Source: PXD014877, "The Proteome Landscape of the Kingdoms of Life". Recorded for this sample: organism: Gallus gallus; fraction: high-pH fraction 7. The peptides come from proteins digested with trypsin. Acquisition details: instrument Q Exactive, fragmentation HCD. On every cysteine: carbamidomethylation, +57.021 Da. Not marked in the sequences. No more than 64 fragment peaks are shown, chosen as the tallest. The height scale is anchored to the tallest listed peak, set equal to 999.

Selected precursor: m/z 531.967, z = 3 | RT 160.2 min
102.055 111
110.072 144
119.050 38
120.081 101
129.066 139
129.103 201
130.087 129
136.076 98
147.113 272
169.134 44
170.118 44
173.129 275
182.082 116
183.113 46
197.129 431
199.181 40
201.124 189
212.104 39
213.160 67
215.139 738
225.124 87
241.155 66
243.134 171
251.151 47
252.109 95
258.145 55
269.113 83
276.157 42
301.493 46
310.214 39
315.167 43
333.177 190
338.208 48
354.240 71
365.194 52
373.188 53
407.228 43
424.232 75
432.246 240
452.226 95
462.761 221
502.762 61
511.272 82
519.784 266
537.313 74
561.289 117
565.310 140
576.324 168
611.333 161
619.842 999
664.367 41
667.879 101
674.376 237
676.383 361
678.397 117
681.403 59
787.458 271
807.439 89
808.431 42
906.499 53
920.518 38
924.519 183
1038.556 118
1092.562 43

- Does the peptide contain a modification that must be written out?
  None.

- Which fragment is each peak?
  147.11 y1 +K, 276.16 y2 +E, 333.18 y3 +G, 432.25 y4 +V, 561.29 y5 +E, 674.38 y6 +L, 787.46 y7 +L, 924.52 y8 +H, 462.76 y8^2, 1038.56 y9 +N, 519.78 y9^2, 576.32 y10^2 +L, 619.84 y11^2 +S, 676.38 y12^2 +I, 243.13 b2 +EI, 807.44 b7, 920.52 b8 +L, 129.10 y1-H2O, 130.09 y1-NH3, 258.15 y2-H2O, 315.17 y3-H2O, 906.50 y8-H2O, 511.27 y9-NH3^2, 611.33 y11-NH3^2, 225.12 b2-H2O, 338.21 b3-H2O, 102.06 a1, 215.14 a2, 173.13 internal-IS-CO, 183.11 internal-IS-H2O, 201.12 internal-IS, 251.15 internal-HL, 252.11 internal-NH, 365.19 internal-LNH, 452.23 internal-SLNH, 110.07 imm H

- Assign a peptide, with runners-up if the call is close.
  EIISLNHLLEVGEK
Certainty: 99%

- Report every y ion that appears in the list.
  y1, y2, y3, y4, y5, y6, y7, y8, y9, y10, y11 and y12.

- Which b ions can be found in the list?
  b2, b7 and b8.

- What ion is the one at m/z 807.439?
  m/z 807.439 is identified as b7, representing the first 7 residues (EIISLNH), charge 1+.

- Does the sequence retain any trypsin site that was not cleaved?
  It has none.